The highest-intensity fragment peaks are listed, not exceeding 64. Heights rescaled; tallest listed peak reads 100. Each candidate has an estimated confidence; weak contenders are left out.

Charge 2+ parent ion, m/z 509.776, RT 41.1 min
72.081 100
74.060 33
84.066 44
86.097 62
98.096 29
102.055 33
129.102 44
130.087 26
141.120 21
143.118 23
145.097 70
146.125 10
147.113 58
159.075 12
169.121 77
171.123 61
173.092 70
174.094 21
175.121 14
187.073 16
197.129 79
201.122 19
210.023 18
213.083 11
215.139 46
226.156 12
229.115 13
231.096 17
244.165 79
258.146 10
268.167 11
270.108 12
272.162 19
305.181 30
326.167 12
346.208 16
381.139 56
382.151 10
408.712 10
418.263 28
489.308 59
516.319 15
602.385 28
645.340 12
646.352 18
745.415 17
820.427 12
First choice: EGTEIALGTK 0.99
Modified residues: none; Elemental formula: C43H75N11O17; Calculated monoisotopic mass: 1017.5342 Da; Explained intensity: 31%; Backbone bonds with an ion: 6 of 9; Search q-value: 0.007; Species: Streptococcus pneumoniae; Neutral mass: 1017.537 Da; Stretches of unproven order: E1-G2, T3-E4, G8-T9
What each peak is: 86.097 (imm L/I) | 489.308 (y5+) | 147.113 (y1+) | 129.102 (y1-H2O+) | 102.055 (a1+) | 74.060 (imm T) | 305.181 (y3+) | 602.385 (y6+) | 418.263 (y4+) | 130.087 (y1-NH3+) | 272.162 (internal-LGT) | 187.073 (b2+) | 159.075 (a2+) | 270.108 (b3-H2O+)

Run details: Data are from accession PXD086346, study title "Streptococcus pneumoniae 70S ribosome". In terms of species, the sample is from Streptococcus pneumoniae TIGR4. Sample details: strain: TIGR4; material: purified 70S ribosome; extract: in-gel trypsin digest, three gel slices. The protein sample was treated with trypsin for digestion. MS/MS acquired on Q Exactive HF.